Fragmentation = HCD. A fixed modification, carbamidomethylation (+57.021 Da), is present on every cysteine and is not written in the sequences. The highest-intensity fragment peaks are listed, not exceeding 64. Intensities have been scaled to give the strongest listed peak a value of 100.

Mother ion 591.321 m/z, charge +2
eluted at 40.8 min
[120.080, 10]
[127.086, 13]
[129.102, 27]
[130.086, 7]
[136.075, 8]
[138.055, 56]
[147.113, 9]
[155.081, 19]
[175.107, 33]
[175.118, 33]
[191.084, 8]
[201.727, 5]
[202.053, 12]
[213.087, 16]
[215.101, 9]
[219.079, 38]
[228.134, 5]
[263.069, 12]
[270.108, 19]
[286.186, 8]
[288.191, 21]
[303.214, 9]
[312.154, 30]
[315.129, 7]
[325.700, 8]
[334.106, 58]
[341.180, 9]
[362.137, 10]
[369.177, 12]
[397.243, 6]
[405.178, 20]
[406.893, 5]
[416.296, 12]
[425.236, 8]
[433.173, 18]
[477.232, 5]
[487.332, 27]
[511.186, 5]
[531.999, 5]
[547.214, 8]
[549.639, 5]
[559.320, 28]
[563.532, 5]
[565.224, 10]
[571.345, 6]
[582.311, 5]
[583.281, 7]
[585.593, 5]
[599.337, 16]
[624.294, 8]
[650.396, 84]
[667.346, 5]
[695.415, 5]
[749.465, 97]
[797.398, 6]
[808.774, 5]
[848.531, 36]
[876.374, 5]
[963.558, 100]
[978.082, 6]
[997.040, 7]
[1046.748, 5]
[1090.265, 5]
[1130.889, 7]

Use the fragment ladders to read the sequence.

Precursor m/z 591.321, charge 2+, neutral mass 1180.627 Da.

y series (read from the C-terminus; start 19.018, water plus a proton):
y1 175.118: +156.100 = R
y2 303.214: +128.096 = K
y3 416.296: +113.082 = L/I
y4 487.332: +71.036 = A
y5 650.396: +163.064 = Y
y6 749.465: +99.069 = V
y7 848.531: +99.066 = V
y8 963.558: +115.027 = D
The gap from the last y ion to the whole peptide (MH+) is 218.08, which corresponds to a gap (could be A + M(+15.99), or M + S, in either order)

b ladder (N-terminus first), start = proton (1.007):
b2 219.079: +218.072 = a gap (could be A + M(+15.99), or M + S, in either order)
b3 334.106: +115.027 = D
b4 433.173: +99.067 = V

So far the sequence reads {218.072}DVVYALKR, with masses in place of the unread parts. Read L as L or I.

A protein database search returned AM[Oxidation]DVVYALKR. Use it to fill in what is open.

218.072: AM[Oxidation], 218.073 by calculation
Calculated mass 1180.627 Da; observed 1180.627 Da.

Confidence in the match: almost certain
Peak labels:
963.558 y8
749.465 y6
650.396 y5
334.106 b3
219.079 b2
848.531 y7
175.118 y1
559.320 parent-CH4SO++
487.332 y4
405.178 a4
155.081 b2-CH4SO
270.108 b3-CH4SO
433.173 b4
369.177 b4-CH4SO
416.296 y3
263.069 int(M[Oxidation]D)
362.137 int(M[Oxidation]DV)
303.214 y2
215.101 int(DV)
136.075 imm(Y)
191.084 a2
286.186 y2-NH3
325.700 y5++
582.311 parent-H2O++
477.232 int(DVVY)